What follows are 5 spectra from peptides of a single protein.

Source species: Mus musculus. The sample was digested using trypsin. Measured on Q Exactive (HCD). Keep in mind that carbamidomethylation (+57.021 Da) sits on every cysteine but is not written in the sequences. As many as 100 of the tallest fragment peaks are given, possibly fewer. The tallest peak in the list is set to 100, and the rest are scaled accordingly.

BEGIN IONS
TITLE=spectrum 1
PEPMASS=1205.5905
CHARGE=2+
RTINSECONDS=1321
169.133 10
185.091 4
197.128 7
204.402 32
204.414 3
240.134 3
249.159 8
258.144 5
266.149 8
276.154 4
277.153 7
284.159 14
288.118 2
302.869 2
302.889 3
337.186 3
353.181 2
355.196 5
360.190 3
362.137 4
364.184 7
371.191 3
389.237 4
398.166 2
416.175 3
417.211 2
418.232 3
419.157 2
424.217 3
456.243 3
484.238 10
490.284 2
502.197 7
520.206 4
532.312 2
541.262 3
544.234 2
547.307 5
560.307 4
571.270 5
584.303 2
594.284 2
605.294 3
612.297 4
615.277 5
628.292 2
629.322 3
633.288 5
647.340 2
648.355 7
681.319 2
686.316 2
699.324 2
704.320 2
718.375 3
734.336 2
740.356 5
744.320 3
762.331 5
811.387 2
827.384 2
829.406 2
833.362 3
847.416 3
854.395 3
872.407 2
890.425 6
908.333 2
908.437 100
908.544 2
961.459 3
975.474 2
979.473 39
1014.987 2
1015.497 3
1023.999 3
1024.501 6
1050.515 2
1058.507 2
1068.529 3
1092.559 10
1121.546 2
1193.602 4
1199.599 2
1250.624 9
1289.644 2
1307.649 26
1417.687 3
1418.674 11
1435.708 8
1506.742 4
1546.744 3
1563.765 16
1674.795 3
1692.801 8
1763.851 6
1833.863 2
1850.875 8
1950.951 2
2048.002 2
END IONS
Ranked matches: {"YLSPVSAEGAQGGTIAPM(+31.99)TGTIEK": "90%"}
Interpreted peaks: y8 = 908.437, y9 = 979.473, y13 = 1307.649, y16 = 1563.765, internal SPV = 284.159, y14-NH3 = 1418.674, y10 = 1092.559, internal PV-CO = 169.133, internal PVSAE = 484.238, y12 = 1250.624, internal SPV-H2O = 266.149, a2 = 249.159, y19 = 1850.875, y17 = 1692.801, y14 = 1435.708, internal PV = 197.128, y6 = 648.355, b2 = 277.153, b3 = 364.184, y18 = 1763.851, y21²⁺ iso1 = 1024.501, y8-H2O = 890.425, internal PVSA = 355.196, y5 = 547.307, internal PM(+31.99)TGTI = 633.288, y2-H2O = 258.144, y11 = 1193.602, y15 = 1506.742, b5 = 560.307, internal PM(+31.99)TGT = 520.206, internal PM(+31.99)T = 362.137, internal SP = 185.091, y3 = 389.237, y2 = 276.154, y14-H2O = 1417.687, b7 = 718.375, y21-NH3²⁺ = 1015.497, y9-H2O = 961.459, b8 = 847.416, internal PVSAEG = 541.262, b6-H2O = 629.322, y17-H2O = 1674.795, y21²⁺ = 1023.999, internal SPVS = 371.191, y16-NH3 = 1546.744, internal PM(+31.99)TG = 419.157, internal SAE = 288.118, y21-H2O²⁺ = 1014.987, y13-H2O = 1289.644, y4 = 490.284, y7 = 811.387, b6 = 647.340, b10 = 975.474, a5 = 532.312, y22-H2O²⁺ = 1058.507, b8-H2O = 829.406, y19-NH3 = 1833.863

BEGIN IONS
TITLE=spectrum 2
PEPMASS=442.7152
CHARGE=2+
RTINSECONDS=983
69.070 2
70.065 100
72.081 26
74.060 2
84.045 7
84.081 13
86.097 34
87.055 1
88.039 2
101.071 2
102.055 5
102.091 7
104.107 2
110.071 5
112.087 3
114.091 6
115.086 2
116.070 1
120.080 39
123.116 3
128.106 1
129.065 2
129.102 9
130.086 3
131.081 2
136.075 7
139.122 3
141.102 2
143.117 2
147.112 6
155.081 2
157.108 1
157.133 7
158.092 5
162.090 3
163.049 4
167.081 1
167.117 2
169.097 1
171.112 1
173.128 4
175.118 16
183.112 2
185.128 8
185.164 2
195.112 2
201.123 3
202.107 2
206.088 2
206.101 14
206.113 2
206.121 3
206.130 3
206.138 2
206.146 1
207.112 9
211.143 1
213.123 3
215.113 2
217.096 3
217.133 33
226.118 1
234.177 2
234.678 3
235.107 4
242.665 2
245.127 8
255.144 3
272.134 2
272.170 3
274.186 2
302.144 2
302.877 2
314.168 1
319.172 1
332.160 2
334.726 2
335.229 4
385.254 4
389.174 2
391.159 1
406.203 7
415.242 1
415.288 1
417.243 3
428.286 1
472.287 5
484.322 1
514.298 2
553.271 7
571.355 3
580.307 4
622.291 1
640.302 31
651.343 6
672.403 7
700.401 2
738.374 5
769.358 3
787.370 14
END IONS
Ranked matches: {"PFSFSSGR": "99%"}
Interpreted peaks: Imm-P = 70.065, Imm-F = 120.080, a2 = 217.133, y6 = 640.302, y1 = 175.118, y7 = 787.370, internal FS-CO = 207.112, b2 = 245.127, y4 = 406.203, y5 = 553.271, y1-NH3 = 158.092, internal FS = 235.107, internal FS-H2O = 217.096, Imm-R-NH3 = 112.087, y7-H2O = 769.358, b3 = 332.160, y3-NH3 = 302.144, y4-NH3 = 389.174, y2-NH3 = 215.113, y6-H2O = 622.291, y1-H2O = 157.108, y3 = 319.172

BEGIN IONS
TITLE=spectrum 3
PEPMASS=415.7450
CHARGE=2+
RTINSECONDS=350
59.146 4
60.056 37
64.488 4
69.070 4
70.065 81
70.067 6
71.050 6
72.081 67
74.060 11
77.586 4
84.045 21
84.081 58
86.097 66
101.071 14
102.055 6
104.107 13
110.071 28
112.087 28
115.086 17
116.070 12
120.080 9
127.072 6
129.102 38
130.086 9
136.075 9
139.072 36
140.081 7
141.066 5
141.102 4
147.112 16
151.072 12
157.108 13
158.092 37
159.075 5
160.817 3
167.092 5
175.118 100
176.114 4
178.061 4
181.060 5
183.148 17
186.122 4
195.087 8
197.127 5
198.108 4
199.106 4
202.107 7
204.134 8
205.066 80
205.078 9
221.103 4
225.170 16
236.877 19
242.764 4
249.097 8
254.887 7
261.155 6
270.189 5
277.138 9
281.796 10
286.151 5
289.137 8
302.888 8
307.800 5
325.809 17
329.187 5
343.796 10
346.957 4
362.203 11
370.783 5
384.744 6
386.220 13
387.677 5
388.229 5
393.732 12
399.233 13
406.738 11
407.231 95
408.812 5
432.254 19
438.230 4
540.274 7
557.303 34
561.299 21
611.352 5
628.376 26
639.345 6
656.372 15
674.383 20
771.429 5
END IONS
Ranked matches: {"RIETGVR": "95%"}
Interpreted peaks: y1 = 175.118, precursor-NH3²⁺ = 407.231, Imm-V = 72.081, Imm-L/I = 86.097, y1-NH3 = 158.092, b5 = 557.303, Imm-R-NH3 = 112.087, a6 = 628.376, y5 = 561.299, Imm-E-H2O = 84.045, y6 = 674.383, y4 = 432.254, b6 = 656.372, y1-H2O = 157.108, b3 = 399.233, Imm-T = 74.060, precursor-H2O²⁺ = 406.738, b5-NH3 = 540.274, Imm-E = 102.055, b6-NH3 = 639.345, b2 = 270.189

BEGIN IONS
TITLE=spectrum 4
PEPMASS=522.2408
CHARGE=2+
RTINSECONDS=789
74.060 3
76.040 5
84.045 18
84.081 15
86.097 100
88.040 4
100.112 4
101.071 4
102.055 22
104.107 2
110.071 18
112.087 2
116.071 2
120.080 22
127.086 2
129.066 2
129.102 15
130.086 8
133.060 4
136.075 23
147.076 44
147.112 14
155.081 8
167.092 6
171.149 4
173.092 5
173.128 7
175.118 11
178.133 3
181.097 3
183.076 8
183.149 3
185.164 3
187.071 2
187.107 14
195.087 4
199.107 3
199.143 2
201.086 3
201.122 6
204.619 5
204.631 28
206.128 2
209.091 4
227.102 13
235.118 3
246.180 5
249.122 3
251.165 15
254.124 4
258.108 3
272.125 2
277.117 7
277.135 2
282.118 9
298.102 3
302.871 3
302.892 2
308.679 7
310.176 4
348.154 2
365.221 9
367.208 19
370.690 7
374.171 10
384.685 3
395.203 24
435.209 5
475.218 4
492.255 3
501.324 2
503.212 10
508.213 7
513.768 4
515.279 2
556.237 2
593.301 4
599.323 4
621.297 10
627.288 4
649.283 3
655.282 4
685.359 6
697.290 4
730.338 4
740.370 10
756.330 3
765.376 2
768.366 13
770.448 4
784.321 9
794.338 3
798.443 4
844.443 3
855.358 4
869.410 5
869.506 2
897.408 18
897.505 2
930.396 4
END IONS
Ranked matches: {"LSGHPEFEAG": "99%"}
Interpreted peaks: Imm-L/I = 86.097, y2 = 147.076, b4 = 395.203, Imm-E = 102.055, Imm-F = 120.080, a4 = 367.208, Imm-H = 110.071, b8 = 897.408, Imm-E-H2O = 84.045, b7 = 768.366, internal PEFE = 503.212, a7 = 740.370, internal PEF = 374.171, b6 = 621.297, internal SGH = 282.118, a2 = 173.128, b2 = 201.122, a8 = 869.410, y1 = 76.040, a6 = 593.301, y9 = 930.396, b5 = 492.255, y6 = 649.283, y3-H2O = 258.108, b7²⁺ = 384.685, y2-H2O = 129.066, internal FEA = 348.154

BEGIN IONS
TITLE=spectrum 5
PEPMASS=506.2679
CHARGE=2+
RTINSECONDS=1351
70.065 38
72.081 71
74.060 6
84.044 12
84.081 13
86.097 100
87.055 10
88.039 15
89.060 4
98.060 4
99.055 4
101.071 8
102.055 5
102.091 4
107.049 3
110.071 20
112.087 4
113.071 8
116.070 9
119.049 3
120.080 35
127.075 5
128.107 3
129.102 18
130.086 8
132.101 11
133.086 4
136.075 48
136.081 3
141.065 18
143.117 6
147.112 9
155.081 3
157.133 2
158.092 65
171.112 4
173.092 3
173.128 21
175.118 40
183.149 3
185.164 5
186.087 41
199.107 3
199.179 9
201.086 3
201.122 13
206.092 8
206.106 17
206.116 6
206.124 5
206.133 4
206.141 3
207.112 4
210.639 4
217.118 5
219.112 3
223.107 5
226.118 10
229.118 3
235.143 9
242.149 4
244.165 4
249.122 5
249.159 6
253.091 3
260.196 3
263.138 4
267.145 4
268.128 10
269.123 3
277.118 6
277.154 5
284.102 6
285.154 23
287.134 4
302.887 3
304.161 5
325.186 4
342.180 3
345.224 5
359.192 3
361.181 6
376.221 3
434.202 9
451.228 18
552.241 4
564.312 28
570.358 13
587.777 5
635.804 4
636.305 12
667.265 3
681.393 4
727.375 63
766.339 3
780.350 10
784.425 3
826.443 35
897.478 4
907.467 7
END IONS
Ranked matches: {"NAVYLFER": "99%"}
Interpreted peaks: Imm-L/I = 86.097, Imm-V = 72.081, a2 = 158.092, y5 = 727.375, Imm-Y = 136.075, b2 = 186.087, y1 = 175.118, Imm-F = 120.080, y6 = 826.443, y4 = 564.312, b3 = 285.154, y3 = 451.228, Imm-E-H2O = 84.044, a1 = 87.055, b3-NH3 = 268.128, y3-NH3 = 434.202, internal VY-CO = 235.143, internal AV-CO = 143.117, internal FE = 277.118, internal YL-CO = 249.159, internal YL = 277.154, y2 = 304.161, internal FE-CO = 249.122, Imm-E = 102.055, internal VY = 263.138, internal AV = 171.112, Imm-R-NH3 = 112.087, y2-NH3 = 287.134, b3-H2O = 267.145, y7 = 897.478, internal VYL = 376.221

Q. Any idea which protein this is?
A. Methylcrotonoyl-CoA carboxylase subunit alpha, mitochondrial (Mccc1, Q99MR8).

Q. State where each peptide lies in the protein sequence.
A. NAVYLFER (263-270), RIETGVR (411-417), LSGHPEFEAG (469-478), PFSFSSGR (532-539), YLSPVSAEGAQGGTIAPMTGTIEK (632-655).

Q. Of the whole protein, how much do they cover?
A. The covered part amounts to 57 of 717 residues (8%).